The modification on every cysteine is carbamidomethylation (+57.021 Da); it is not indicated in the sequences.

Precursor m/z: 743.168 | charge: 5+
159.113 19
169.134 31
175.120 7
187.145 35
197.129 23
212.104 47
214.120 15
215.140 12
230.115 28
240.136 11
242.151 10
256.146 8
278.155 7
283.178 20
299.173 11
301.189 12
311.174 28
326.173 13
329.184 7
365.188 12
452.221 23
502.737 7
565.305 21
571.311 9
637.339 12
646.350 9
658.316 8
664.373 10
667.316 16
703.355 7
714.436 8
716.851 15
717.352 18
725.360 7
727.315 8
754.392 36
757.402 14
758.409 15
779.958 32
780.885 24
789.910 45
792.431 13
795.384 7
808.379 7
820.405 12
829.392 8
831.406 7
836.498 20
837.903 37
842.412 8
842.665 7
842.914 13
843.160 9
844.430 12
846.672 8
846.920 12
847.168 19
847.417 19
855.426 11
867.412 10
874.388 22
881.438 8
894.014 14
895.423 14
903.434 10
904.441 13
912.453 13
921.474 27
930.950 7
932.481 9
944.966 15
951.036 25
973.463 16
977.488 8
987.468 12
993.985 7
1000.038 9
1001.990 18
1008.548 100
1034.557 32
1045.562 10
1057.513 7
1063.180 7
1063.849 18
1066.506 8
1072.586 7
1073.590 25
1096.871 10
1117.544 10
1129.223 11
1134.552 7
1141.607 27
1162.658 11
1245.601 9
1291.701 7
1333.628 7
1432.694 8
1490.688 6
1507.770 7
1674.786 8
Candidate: AASVPVEFQEHHLSEVQNMASEEKLEQVLSSMK
Estimated probability: 0.99
Alternatives: -
Formula: C159H255N43O55S2
Bond coverage: 18 of 32
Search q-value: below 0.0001
Protein match: Isocitrate dehydrogenase [NAD] subunit, mitochondrial (IDH3B, A0A6J2FBF9)
Location: 73-105
Species: Zalophus californianus
Precursor neutral mass: 3710.804 Da
Stretches of unproven order: A1-S3, P5-V6, E7-E15, V16-Q17, S21-E22, M32-K33
What each peak is: 212.104 [b3-H2O]; 789.910 [y14^2+]; 754.392 [y13^2+]; 1034.557 [y9]; 311.174 [b4-H2O]; 230.115 [b3]; 921.474 [y8]; 452.221 [y4]; 565.305 [y5]; 847.417 [y15-NH3^2+ 13C]; 1001.990 [b18^2+]; 944.966 [b17^2+]; 792.431 [y7]; 912.453 [y16^2+]; 326.173 [internal PVE]; 904.441 [y8-NH3]; 301.189 [a4]; 365.188 [y3]; 846.920 [y15-NH3^2+]; 1162.658 [y10]; 855.426 [y15^2+]; 664.373 [y6]; 646.350 [y11^2+]; 658.316 [b12-NH3^2+]; 831.406 [b15^2+]; 1291.701 [y11]; 278.155 [y2]; 1063.180 [y27^3+]; 329.184 [b4]; 1507.770 [y13]

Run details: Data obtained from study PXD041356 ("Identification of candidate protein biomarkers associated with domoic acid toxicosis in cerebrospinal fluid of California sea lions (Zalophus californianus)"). Organism of origin: Zalophus californianus. Proteomics of cerebrospinal fluid from stranded California sea lions to find candidate biomarkers of domoic acid toxicosis. Animals were grouped as acute toxicosis (n=8), chronic toxicosis (n=19) or no toxicosis (n=13), with 40 post-mortem CSF samples analysed label-free. Sample conditions: material: cerebrospinal fluid; setting: stranded animals in rehabilitation, collected post-mortem. Protease for the digest: trypsin. Spectra were acquired on Orbitrap Fusion Lumos.